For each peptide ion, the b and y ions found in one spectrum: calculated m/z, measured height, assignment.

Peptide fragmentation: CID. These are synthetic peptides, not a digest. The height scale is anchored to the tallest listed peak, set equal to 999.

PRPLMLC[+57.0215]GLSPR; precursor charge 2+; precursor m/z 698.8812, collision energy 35
254.161	241	b2
272.172	34	y2
345.174	34	y6++
359.204	52	y3
464.298	17	b4
472.288	34	y4
519.783	69	b9++
523.778	69	y9++
529.309	86	y5
563.299	17	b10++
572.304	52	y10++
595.338	34	b5
611.825	17	b11++
650.355	103	y11++
689.340	740	y6
708.423	17	b6
802.424	69	y7
868.453	69	b7
925.475	34	b8
933.464	69	y8
1038.559	86	b9
1046.549	52	y9
1125.591	86	b10
1143.601	999	y10
1222.644	52	b11

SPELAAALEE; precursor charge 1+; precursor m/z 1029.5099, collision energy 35
314.135	20	b3
427.219	30	b4
498.256	80	b5
532.261	20	y5
569.293	190	b6
603.298	80	y6
640.330	430	b7
716.383	30	y7
753.414	779	b8
845.425	30	y8
882.457	999	b9

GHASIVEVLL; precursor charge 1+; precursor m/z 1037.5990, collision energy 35
466.241	30	b5
565.309	70	b6
694.352	140	b7
793.420	779	b8
906.504	999	b9

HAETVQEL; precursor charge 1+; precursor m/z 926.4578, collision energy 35
338.146	80	b3
389.203	30	y3
439.194	120	b4
538.262	460	b5
589.319	30	y5
666.321	450	b6
718.362	80	y6
789.399	30	y7
795.363	999	b7

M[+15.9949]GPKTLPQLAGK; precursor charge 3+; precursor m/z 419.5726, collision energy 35
204.134	20	y2
205.064	20	b2
275.171	100	y3
307.187	999	y6++
322.675	140	b6++
363.729	20	y7++
371.202	70	b7++
388.255	230	y4
430.212	20	b4
435.231	140	b8++
478.300	20	y9++
491.773	100	b9++
516.314	90	y5
527.292	110	b10++
531.260	100	b5
555.338	50	y11++
613.367	549	y6
644.344	400	b6
869.455	20	b8

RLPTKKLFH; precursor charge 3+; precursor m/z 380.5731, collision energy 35
135.600	95	b2++
156.077	999	y1
270.192	428	b2
272.666	333	y4++
298.698	48	b5++
303.145	285	y2
336.713	166	y5++
362.745	619	b6++
367.245	71	b3
416.229	476	y3
419.287	214	b7++
435.763	119	y7++
468.293	476	b4
492.821	951	b8++
544.324	619	y4
596.388	642	b5
672.419	48	y5
724.483	48	b6

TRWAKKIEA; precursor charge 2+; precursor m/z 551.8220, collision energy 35
219.098	11	y2
258.156	32	b2
332.182	21	y3
386.235	117	b6++
423.248	11	y7++
442.777	446	b7++
444.235	21	b3
460.277	85	y4
501.298	21	y8++
507.298	999	b8++
515.273	181	b4
588.372	21	y5
643.367	170	b5
659.409	21	y6
771.462	191	b6
845.488	32	y7
884.547	117	b7

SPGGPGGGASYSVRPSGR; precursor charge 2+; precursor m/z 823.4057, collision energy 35
416.225	210	y4
540.283	20	y10++
568.794	20	y11++
572.326	20	y5
625.815	20	y13++
638.289	20	b9
674.342	110	y14++
702.853	300	y15++
707.839	50	b16++
731.363	999	y16++
758.427	30	y7
779.890	80	y17++
921.490	20	y8
1008.522	10	y9
1074.485	20	b13
1079.559	20	y10
1193.602	20	y12
1230.586	180	b14
1471.692	50	b17

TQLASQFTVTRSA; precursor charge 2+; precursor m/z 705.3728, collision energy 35
230.114	160	b2
333.188	150	y3
343.198	140	b3
414.235	130	b4
434.236	490	y4
455.243	10	y8++
498.759	20	y9++
501.267	60	b5
533.304	220	y5
534.278	80	y10++
590.820	170	y11++
617.333	999	b11++
629.325	170	b6
634.352	360	y6
654.849	60	y12++
660.849	829	b12++
776.394	120	b7
781.420	300	y7
877.441	110	b8
909.479	170	y8
976.510	260	b9
996.511	430	y9
1067.548	370	y10
1077.557	90	b10
1180.632	410	y11
1233.659	30	b11

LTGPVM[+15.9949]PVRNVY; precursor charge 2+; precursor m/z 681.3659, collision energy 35
215.139	10	b2
395.193	10	y3
447.729	20	y7++
468.282	40	b5
484.273	110	b9++
497.263	10	y8++
541.295	170	b10++
545.789	230	y9++
551.294	330	y4
574.300	819	y10++
590.829	999	b11++
615.317	140	b6
624.824	160	y11++
650.362	170	y5
712.370	20	b7
747.415	569	y6
811.438	120	b8
894.450	210	y7
967.539	60	b9
993.519	30	y8
1081.582	30	b10
1090.571	30	y9
1147.593	90	y10
1180.651	10	b11

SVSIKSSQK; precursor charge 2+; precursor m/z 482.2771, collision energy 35
147.113	30	y1
187.108	140	b2
274.140	60	b3
275.171	10	y2
289.169	20	y5++
345.195	20	b7++
362.203	30	y3
387.224	20	b4
389.227	999	y7++
438.761	70	y8++
449.235	220	y4
577.330	240	y5
602.351	20	b6
689.383	20	b7
690.414	120	y6
777.446	549	y7
817.441	70	b8

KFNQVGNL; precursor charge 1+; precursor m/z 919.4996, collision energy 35
276.171	20	b2
390.214	210	b3
402.235	90	y4
518.272	150	b4
530.293	130	y5
617.341	999	b5
644.336	210	y6
674.362	360	b6
788.405	919	b7
791.405	250	y7

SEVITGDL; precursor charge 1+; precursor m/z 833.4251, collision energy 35
247.129	10	y2
316.150	260	b3
405.198	270	y4
429.234	320	b4
518.282	370	y5
530.282	350	b5
587.304	170	b6
617.350	190	y6
702.330	999	b7

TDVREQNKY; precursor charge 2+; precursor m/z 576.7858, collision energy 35
182.081	10	y1
217.082	30	b2
310.176	30	y2
424.219	110	y3
468.749	999	y7++
472.251	20	b4
486.249	90	b8++
601.294	40	b5
729.353	50	b6
843.396	90	b7
971.490	20	b8